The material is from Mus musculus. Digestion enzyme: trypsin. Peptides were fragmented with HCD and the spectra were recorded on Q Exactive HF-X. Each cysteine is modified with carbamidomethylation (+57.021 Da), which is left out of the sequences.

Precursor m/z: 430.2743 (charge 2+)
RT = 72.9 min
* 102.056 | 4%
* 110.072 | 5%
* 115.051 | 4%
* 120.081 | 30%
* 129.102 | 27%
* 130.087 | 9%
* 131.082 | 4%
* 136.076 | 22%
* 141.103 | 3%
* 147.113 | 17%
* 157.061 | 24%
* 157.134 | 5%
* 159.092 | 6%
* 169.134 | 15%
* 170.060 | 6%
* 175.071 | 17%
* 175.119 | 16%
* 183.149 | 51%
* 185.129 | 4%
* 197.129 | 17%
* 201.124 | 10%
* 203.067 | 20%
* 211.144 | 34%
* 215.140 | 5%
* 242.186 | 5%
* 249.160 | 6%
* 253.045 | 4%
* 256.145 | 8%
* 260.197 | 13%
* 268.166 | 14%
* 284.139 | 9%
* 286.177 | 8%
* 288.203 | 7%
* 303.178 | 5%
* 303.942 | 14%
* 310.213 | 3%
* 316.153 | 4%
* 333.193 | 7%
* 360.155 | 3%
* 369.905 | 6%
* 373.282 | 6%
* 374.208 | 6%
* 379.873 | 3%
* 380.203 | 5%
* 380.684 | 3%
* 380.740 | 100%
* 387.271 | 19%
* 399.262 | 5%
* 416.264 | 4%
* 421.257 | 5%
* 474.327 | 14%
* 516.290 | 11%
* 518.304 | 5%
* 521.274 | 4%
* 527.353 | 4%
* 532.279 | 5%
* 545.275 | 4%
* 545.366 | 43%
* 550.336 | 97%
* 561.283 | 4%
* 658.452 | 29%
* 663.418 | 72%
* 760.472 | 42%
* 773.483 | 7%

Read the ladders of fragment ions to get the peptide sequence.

Since the precursor at m/z 430.2743 has charge 2+, its neutral mass is 858.534 Da.

Reading from the C-terminal end, the y series starts at water plus a proton (19.018):
y1 175.119: +156.101 = R
y2 288.203: +113.084 = L/I
y3 387.271: +99.068 = V
y4 550.336: +163.065 = Y
y5 663.418: +113.082 = L/I
y6 760.472: +97.054 = P
From the end of the y ladder to the whole peptide (MH+): 99.07 = V

The b-ion series, read from the N-terminus, with a start of 1.007 (one proton):
b2 197.129: +196.122 = perhaps P + V (order unknown)
b3 310.213: +113.084 = L/I

The matched peptide is VPLYVLR, calculated mass 858.533 Da. The steps do not tell L from I, so the letters chosen there are not shown by the ladders.

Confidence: high, 99%
Labelled peaks: 136.08 imm Y, 169.13 a2, 175.12 y1, 183.15 int. PL-28, 197.13 b2, 211.14 int. PL, 288.20 y2, 310.21 b3, 374.21 int. PLY, 380.74 y6(2+), 387.27 y3, 550.34 y4, 663.42 y5, 760.47 y6
Likely interfering peptide: SDIATLLK, 2+, precursor 430.76. Ions: 147.11 y1, 203.07 b2, 260.20 y2, 316.15 b3, 373.28 y3, 474.33 y4, 545.37 y5, 658.45 y6, 773.48 y7